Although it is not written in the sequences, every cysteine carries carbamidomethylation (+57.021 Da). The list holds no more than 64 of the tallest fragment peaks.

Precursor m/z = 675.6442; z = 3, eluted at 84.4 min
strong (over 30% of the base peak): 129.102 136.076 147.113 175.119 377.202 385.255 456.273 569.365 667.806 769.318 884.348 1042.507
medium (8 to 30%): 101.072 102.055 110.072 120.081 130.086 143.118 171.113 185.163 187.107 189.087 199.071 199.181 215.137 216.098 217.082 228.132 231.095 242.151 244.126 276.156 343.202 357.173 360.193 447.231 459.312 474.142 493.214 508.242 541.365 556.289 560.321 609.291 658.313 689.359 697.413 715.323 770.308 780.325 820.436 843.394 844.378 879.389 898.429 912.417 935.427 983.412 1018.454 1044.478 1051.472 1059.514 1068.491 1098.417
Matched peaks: 147.113 = y1 | 276.156 = y2 | 377.202 = y3 | 508.242 = y4 | 609.291 = y5 | 769.318 = y6 | 884.348 = y7 | 983.412 = y8 | 244.126 = b2 | 343.202 = b3 | 456.273 = b4 | 569.365 = b5 | 697.413 = b6 | 1042.507 = b9 | 129.102 = y1-H2O | 130.086 = y1-NH3 | 474.142 = int. QDDD | 101.072 = immonium Q | 102.055 = immonium E
Peptide candidates:
  KDVILQDDDVDCTMTEK - almost certain, 99%
Modifications: only the fixed ones
Molecular formula: C82H137N21O34S2
Backbone bonds with an ion: 13 of 16
Organism: Homo sapiens
Observed mass: 2023.911 Da
Order not shown by the fragments: K1-D2

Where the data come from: The sample comes from Homo sapiens. Sample details: material: brain tissue; clinical group: idiopathic Parkinson's disease. Digestion protease: trypsin. Acquisition details: instrument Q Exactive HF, fragmentation HCD.